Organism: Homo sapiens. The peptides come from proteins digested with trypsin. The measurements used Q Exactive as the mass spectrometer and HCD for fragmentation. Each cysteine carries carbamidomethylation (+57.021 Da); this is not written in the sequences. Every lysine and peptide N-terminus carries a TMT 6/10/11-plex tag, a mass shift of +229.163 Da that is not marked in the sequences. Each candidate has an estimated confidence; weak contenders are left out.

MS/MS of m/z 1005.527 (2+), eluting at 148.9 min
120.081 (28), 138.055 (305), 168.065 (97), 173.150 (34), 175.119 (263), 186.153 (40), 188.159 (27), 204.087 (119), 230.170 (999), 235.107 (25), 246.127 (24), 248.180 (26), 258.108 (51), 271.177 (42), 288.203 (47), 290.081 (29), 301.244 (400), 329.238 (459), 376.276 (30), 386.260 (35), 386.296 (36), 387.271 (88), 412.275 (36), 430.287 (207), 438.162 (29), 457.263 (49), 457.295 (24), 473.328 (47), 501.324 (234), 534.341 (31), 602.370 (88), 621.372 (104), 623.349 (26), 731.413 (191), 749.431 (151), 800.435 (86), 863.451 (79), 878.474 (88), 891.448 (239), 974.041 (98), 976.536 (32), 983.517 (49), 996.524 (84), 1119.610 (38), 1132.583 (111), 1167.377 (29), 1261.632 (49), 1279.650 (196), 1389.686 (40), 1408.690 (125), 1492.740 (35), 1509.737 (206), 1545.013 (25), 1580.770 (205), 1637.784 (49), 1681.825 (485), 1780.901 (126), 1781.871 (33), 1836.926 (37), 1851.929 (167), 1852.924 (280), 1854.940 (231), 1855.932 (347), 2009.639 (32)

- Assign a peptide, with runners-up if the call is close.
  VTATECIQEQSFVIR
P(correct): 99%

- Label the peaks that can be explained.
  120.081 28 immonium F
138.055 305 unknown
168.065 97 unknown
173.150 34 unknown
175.119 263 y1
186.153 40 unknown
188.159 27 unknown
204.087 119 unknown
230.170 999 cleaved tag
235.107 25 internal-SF
246.127 24 unknown
248.180 26 unknown
258.108 51 internal-QE
271.177 42 y2-NH3
288.203 47 y2
290.081 29 internal-EC
301.244 400 a1
329.238 459 b1
376.276 30 unknown
386.260 35 unknown
386.296 36 unknown
387.271 88 y3
412.275 36 b2-H2O
430.287 207 b2
438.162 29 unknown
457.263 49 unknown
457.295 24 unknown
473.328 47 a3
501.324 234 b3
534.341 31 y4
602.370 88 b4
621.372 104 y5
623.349 26 unknown
731.413 191 b5
749.431 151 y6
800.435 86 unknown
863.451 79 a6
878.474 88 y7
891.448 239 b6
974.041 98 unknown
976.536 32 unknown
983.517 49 unknown
996.524 84 parent-H2O 2+
1119.610 38 y9
1132.583 111 b8
1167.377 29 unknown
1261.632 49 b9
1279.650 196 y10
1389.686 40 b10
1408.690 125 y11
1492.740 35 unknown
1509.737 206 y12
1545.013 25 unknown
1580.770 205 y13
1637.784 49 unknown
1681.825 485 y14
1780.901 126 unknown
1781.871 33 unknown
1836.926 37 unknown
1851.929 167 unknown
1852.924 280 unknown
1854.940 231 unknown
1855.932 347 unknown
2009.639 32 unknown

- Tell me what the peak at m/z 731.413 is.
  For m/z 731.413, the assignment is b5: the first 5 residues (VTATE), charge 1+.

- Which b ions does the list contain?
  b1, b2, b3, b4, b5, b6, b8, b9 and b10.

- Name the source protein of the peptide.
  Integrin beta-2 (ITGB2, P05107), residues 415 to 429.